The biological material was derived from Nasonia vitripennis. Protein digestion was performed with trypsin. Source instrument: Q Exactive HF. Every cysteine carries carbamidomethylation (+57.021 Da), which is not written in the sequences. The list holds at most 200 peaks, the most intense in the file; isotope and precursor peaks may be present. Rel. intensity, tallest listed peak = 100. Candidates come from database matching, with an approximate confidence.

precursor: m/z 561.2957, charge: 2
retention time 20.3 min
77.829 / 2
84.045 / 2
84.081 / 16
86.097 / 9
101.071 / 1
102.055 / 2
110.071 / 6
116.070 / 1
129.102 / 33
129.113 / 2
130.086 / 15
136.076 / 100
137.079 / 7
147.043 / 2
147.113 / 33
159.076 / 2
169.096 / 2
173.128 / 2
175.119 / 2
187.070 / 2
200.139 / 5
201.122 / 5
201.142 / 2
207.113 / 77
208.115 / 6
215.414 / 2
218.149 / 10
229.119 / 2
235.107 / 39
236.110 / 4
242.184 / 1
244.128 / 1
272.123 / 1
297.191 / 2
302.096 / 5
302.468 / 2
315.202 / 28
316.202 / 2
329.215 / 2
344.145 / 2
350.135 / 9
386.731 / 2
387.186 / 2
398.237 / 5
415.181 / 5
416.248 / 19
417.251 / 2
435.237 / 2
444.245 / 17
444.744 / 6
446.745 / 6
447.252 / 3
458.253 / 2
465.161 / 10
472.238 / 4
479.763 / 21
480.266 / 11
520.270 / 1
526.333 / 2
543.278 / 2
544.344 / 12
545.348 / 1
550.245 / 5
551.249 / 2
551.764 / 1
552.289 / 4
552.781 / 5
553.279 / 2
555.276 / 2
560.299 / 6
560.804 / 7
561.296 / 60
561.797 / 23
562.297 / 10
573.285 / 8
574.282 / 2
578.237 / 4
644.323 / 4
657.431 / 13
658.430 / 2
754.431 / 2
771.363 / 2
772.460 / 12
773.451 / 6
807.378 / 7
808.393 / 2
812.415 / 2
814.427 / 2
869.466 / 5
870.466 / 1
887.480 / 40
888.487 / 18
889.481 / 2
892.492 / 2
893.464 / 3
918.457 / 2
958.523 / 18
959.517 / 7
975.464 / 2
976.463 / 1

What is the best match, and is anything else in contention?
YADDLKTPAK, 99%

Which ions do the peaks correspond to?
147.113: y1
218.149: y2
315.202: y3
416.248: y4
544.344: y5
657.431: y6
329.215: y6^2
772.460: y7
386.731: y7^2
887.480: y8
444.245: y8^2
958.523: y9
479.763: y9^2
235.107: b2
350.135: b3
465.161: b4
807.378: b7
129.102: y1-18
130.086: y1-17
200.139: y2-18
201.122: y2-17
297.191: y3-18
398.237: y4-18
526.333: y5-18
869.466: y8-18
435.237: y8-18^2
207.113: a2
552.289: parent-18^2
552.781: parent-17^2
561.296: parent^2
159.076: internal-AD-28
169.096: internal-PA
187.070: internal-AD
229.119: internal-DL
242.184: internal-LK
302.096: internal-ADD
344.145: internal-DDL
415.181: internal-ADDL
472.238: internal-DDLK
84.081: Imm-K-17
86.097: Imm-L/I
136.076: Imm-Y
137.079: Imm-Y 13C
208.115: a2 13C
236.110: b2 13C
417.251: y4 13C
444.744: y8^2 13C
480.266: y9^2 13C
545.348: y5 13C
553.279: parent-17^2 13C
561.797: parent^2 13C
562.297: parent^2 13C2
658.430: y6 13C
870.466: y8-18 13C
888.487: y8 13C

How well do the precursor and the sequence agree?
Theoretical m/z 561.2955; mass error +0.4 ppm.